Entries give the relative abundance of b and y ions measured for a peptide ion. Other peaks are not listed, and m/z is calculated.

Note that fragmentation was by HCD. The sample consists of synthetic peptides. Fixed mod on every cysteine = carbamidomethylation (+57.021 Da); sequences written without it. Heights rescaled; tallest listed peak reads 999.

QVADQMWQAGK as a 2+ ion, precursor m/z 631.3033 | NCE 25
147.113, 91 y1
204.134, 319 y2
228.134, 393 b2
275.171, 421 y3
299.171, 89 b3
403.230, 322 y4
414.198, 107 b4
424.708, 47 y7++
482.221, 68 y8++
517.740, 89 y9++
542.257, 19 b5
567.274, 20 y10++
589.309, 576 y5
673.297, 27 b6
720.350, 446 y6
848.408, 271 y7
859.377, 20 b7
963.435, 314 y8
987.435, 14 b8
1034.472, 999 y9
1058.472, 16 b9
1115.494, 24 b10
1133.541, 55 y10

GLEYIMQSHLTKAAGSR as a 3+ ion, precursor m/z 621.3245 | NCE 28
171.113, 327 b2
295.174, 20 y6++
300.155, 229 b3
319.172, 24 y3
345.698, 18 y7++
390.210, 46 y4
402.240, 28 y8++
461.247, 75 y5
463.219, 108 b4
470.770, 69 y9++
514.286, 128 y10++
576.303, 37 b5
578.315, 218 y11++
589.342, 44 y6
643.835, 999 y12++
690.389, 97 y7
700.377, 772 y13++
707.343, 6 b6
781.909, 899 y14++
803.473, 58 y8
846.430, 627 y15++
940.532, 39 y9
1027.564, 68 y10
1155.623, 24 y11
1286.663, 10 y12

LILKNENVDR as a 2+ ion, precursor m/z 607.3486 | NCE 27
175.119, 170 y1
227.175, 452 b2
290.146, 24 y2
340.259, 98 b3
389.214, 12 y3
437.723, 292 y7++
468.354, 22 b4
494.265, 999 y8++
503.257, 84 y4
550.807, 201 y9++
582.397, 29 b5
632.300, 112 y5
711.440, 27 b6
746.343, 709 y6
874.438, 414 y7
924.551, 10 b8
987.522, 584 y8
1039.578, 84 b9

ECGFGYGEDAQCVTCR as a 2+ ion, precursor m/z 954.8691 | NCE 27
175.119, 112 y1
290.081, 82 b2
335.150, 129 y2
347.102, 156 b3
436.197, 346 y3
535.266, 98 y4
695.296, 216 y5
708.288, 109 y12++
823.355, 238 y6
890.348, 69 y15++
894.392, 284 y7
1009.419, 361 y8
1138.462, 190 y9
1195.483, 999 y10
1358.546, 267 y11
1415.568, 610 y12
1619.658, 176 y14

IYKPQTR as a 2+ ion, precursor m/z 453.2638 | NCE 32
175.119, 56 y1
251.143, 39 y4++
276.167, 16 y2
277.155, 33 b2
315.190, 155 y5++
396.722, 44 y6++
404.225, 25 y3
501.278, 999 y4
629.373, 352 y5
792.436, 190 y6